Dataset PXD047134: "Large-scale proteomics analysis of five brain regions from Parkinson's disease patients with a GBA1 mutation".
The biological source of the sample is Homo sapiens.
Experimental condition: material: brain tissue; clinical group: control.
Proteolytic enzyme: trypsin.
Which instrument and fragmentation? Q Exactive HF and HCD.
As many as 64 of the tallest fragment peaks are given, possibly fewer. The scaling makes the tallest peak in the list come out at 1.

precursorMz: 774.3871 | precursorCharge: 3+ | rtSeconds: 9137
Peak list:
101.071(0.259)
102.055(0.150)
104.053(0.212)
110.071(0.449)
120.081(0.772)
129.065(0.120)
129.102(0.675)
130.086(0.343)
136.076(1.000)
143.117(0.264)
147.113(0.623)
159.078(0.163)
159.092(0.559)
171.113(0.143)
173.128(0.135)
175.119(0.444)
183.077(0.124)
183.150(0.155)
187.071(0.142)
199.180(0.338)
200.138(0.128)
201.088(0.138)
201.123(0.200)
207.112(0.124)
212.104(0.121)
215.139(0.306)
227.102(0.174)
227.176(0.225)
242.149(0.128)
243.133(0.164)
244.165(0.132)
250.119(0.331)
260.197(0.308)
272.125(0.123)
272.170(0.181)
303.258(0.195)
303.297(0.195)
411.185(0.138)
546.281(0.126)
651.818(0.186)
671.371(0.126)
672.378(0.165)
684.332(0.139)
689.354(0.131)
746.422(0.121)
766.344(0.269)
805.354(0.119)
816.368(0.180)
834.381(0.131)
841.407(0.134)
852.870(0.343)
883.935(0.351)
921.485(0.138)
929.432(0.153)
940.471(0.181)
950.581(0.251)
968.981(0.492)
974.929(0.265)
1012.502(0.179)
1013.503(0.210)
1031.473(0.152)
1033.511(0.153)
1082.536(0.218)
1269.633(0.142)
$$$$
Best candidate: TGPEGIEISRPEELEAEATHR, probability 85%
Modified residues: none; Chemical formula: C97H157N29O37; Monoisotopic mass: 2320.1295 Da; Mass error: +4.3 ppm; Matched intensity: 16%; Protein: Dihydropyrimidinase-related protein 5 (DPYSL5, Q9BPU6); Location: 211-231; Organism: Homo sapiens; Observed mass: 2320.139 Da; Termini: one end was not made by the enzyme; Residues the ladder does not order: T1-G2, I8-H20
Explained peaks: [(968.981, "y17^2+"), (110.071, "H immonium"), (175.119, "y1"), (883.935, "y15^2+"), (940.471, "y16^2+"), (159.078, "b2"), (1033.511, "y18^2+"), (102.055, "E immonium"), (684.332, "b7")]